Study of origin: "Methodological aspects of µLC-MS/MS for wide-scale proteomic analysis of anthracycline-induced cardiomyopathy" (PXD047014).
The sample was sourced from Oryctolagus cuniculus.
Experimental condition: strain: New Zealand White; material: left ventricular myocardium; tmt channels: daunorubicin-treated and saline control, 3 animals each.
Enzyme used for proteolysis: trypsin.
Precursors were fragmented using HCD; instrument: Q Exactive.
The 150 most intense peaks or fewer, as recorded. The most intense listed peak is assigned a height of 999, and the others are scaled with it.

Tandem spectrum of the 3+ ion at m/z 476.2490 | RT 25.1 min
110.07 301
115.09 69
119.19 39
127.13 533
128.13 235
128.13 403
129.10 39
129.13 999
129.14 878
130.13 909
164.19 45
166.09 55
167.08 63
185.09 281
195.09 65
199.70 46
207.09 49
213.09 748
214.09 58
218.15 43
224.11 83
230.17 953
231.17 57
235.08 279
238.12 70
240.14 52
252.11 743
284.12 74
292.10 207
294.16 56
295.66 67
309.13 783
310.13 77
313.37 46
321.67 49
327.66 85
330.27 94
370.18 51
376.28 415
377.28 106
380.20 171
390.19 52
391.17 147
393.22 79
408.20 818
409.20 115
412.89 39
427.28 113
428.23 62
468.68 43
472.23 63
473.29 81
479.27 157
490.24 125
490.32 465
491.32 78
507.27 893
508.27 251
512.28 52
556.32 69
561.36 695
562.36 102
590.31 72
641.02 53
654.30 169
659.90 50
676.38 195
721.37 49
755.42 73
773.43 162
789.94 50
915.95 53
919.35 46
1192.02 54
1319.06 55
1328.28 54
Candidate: NHGVVM[Oxidation]PDANK[TMT6plex] (almost certain, 99%)
Mods: oxidation on M6 and a TMT 6/10/11-plex tag on K11
Elemental formula: C57[13C]4H100N17[15N]O19S
Error: +1.0 ppm
Share of listed intensity explained: 89%
Cleavages seen: 9 of 10
Order not fixed by the main ion series: N1-H2
Ions assigned: 110.07 (immonium H), 127.13 (tag reporter), 128.13 (tag reporter), 128.13 (tag reporter), 129.13 (tag reporter), 129.14 (tag reporter), 130.13 (tag reporter), 185.09 (PD-28 internal), 195.09 (HG internal), 213.09 (PD internal), 214.09 (PD internal M+1), 224.11 (a2), 230.17 (whole tag), 231.17 (whole tag M+1), 235.08 (b2-17), 252.11 (b2), 284.12 (PDA internal), 292.10 (b3-17), 294.16 (HGV internal), 309.13 (b3), 310.13 (b3 M+1), 327.66 (b6^2), 376.28 (y1), 377.28 (y1 M+1), 380.20 (a4), 390.19 (b4-18), 391.17 (b4-17), 393.22 (HGVV internal), 408.20 (b4), 409.20 (b4 M+1), 473.29 (y2-17), 479.27 (a5), 490.24 (b5-17), 490.32 (y2), 491.32 (y2 M+1), 507.27 (b5), 508.27 (b5 M+1), 561.36 (y3), 562.36 (y3 M+1), 590.31 (b6-64), 654.30 (b6), 676.38 (y4), 755.42 (y5-18), 773.43 (y5)